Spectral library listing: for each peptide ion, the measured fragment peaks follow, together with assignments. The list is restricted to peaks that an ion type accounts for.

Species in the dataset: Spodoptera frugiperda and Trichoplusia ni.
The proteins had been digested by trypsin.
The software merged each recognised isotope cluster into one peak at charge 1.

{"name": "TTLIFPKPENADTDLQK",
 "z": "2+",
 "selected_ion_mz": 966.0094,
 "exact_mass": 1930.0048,
 "peaks": [[120.081, 7, "Imm-F"], [129.102, 40, "y1-H2O"], [130.087, 12, "y1-NH3"], [147.113, 14, "y1"], [175.107, 5, "a2"], [185.092, 20, "b2-H2O"], [199.181, 8, "internal LI-CO"], [203.103, 19, "b2"], [215.139, 5, "internal TL"], [217.133, 3, "internal FP-CO"], [226.155, 38, "internal PK"], [227.103, 4, "internal PE"], [227.176, 5, "internal LI"], [242.150, 5, "internal LQ"], [245.129, 4, "internal FP"], [257.161, 10, "y2-H2O"], [258.145, 23, "y2-NH3"], [275.172, 9, "y2"], [298.176, 100, "b3-H2O"], [316.187, 48, "b3"], [328.223, 14, "internal TLI"], [341.146, 4, "internal PEN"], [373.225, 10, "internal FPK"], [388.256, 10, "y3"], [401.276, 12, "a4"], [411.263, 3, "b4-H2O"], [412.180, 4, "internal PENA"], [429.271, 20, "b4"], [503.280, 4, "y4"], [527.209, 9, "internal PENAD"], [604.332, 12, "y5"], [719.360, 5, "y6"], [751.879, 4, "y13^2"], [790.395, 4, "y7"], [904.439, 6, "y8"], [1113.515, 10, "y10-NH3"], [1130.533, 56, "y10"], [1194.653, 5, "b11-H2O"], [1258.631, 6, "y11"], [1338.666, 8, "y12-NH3"], [1355.678, 51, "y12"], [1502.750, 13, "y13"]]}
Assignment confidence: confident, 99%